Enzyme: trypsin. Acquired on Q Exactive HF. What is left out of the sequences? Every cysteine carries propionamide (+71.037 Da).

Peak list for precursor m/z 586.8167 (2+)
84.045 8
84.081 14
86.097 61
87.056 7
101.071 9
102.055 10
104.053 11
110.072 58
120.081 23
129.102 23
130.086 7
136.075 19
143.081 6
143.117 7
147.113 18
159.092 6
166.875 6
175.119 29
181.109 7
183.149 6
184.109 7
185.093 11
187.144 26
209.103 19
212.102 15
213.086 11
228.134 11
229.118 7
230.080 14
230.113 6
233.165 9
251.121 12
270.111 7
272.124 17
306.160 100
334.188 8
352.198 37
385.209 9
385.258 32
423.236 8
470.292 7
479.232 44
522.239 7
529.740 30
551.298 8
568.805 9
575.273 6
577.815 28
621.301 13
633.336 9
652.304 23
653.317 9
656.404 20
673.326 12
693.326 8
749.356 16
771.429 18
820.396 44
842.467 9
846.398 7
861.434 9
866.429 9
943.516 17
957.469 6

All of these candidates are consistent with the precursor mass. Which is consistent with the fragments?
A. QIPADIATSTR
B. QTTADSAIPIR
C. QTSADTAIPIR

QTTADSAIPIR, candidate B.

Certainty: very strong
Fragment annotation:
Imm-L/I	86.097
y3	385.258
y1	175.119
parent-H2O++	577.815
y6	656.404
y7	771.429
y9	943.516
b2-H2O	212.102
b2-NH3	213.086
y8	842.467
a1	101.071
Imm-Q-NH3	84.045
b2	230.113